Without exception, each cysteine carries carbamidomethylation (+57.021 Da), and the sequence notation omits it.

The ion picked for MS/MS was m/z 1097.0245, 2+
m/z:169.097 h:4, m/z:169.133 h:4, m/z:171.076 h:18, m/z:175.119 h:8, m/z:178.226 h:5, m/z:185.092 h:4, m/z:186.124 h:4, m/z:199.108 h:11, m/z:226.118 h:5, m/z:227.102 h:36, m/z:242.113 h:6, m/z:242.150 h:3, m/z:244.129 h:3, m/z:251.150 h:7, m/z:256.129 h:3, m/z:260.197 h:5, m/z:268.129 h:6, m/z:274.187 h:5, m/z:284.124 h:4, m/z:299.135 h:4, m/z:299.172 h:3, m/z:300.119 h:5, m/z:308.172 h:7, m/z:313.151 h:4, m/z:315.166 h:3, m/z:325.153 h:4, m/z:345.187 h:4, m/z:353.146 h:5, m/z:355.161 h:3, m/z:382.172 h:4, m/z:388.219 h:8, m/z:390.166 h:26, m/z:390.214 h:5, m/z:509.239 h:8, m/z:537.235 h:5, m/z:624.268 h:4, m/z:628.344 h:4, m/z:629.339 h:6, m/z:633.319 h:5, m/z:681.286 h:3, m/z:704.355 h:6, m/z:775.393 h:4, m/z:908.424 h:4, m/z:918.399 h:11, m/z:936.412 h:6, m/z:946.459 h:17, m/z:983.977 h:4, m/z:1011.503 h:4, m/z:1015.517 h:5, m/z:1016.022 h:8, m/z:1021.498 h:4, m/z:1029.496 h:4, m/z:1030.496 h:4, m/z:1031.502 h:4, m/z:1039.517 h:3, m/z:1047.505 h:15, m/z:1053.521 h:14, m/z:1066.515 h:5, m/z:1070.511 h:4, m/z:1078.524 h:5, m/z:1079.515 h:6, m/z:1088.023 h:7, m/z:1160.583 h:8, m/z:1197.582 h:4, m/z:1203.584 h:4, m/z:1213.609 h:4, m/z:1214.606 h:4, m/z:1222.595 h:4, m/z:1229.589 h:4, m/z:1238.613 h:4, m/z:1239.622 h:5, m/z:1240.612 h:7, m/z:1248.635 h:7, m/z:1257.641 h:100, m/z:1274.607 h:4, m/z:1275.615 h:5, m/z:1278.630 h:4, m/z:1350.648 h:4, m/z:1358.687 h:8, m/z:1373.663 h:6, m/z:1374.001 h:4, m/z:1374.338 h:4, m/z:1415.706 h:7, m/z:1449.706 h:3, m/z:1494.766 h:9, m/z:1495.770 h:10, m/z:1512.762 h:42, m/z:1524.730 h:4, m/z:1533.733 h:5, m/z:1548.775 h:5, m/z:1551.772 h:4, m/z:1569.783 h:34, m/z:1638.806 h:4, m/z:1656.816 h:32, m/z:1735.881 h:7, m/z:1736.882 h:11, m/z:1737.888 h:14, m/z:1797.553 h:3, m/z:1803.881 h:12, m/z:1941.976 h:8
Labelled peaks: 175.12 is y1 +R, 274.19 is y2 +V, 633.32 is y5 +TEE, 704.36 is y6 +A, 775.39 is y7 +A, 946.46 is y9 +GN, 1047.51 is y10 +T, 1160.58 is y11 +L, 1257.64 is y12 +P, 1358.69 is y13 +T, 1415.71 is y14 +G, 1512.76 is y15 +P, 1569.78 is y16 +G, 1656.82 is y17 +S, 1803.88 is y18 +F, 983.98 is y19++ +Y, 227.10 is b2 +PE, 390.17 is b3 +Y, 537.24 is b4 +F, 624.27 is b5 +S, 681.29 is b6 +G, 936.41 is b9 +PGT, 1029.50 is y10-H2O, 1239.62 is y12-H2O, 1240.61 is y12-NH3, 1494.77 is y15-H2O, 1551.77 is y16-H2O, 1638.81 is y17-H2O, 918.40 is b9-H2O, 1229.59 is b12-H2O, 199.11 is a2, 509.24 is a4, 1088.02 is prec-H2O++, 226.12 is int(AAT-H2O), 242.11 is int(SGP), 244.13 is int(AAT), 256.13 is int(PGT), 299.14 is int(SGPG), 313.15 is int(GPGT), 1030.50 is y10-H2O 13C, 1031.50 is y10-H2O 13C2, 1495.77 is y15-H2O 13C
Top hit: PEYFSGPGTPLTGNAATEEVR
Match confidence: near certain
Explained intensity: 62%
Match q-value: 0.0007
From protein: Collagen alpha-1(XII) chain (COL12A1, Q99715)
Measured neutral mass: 2192.034 Da
Order taken from the database: P1-E2, G13-N14, T17-E19

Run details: Derived from Homo sapiens. Proteins were subjected to digestion with trypsin. Spectra were acquired by HCD fragmentation; the instrument was Orbitrap Fusion Lumos.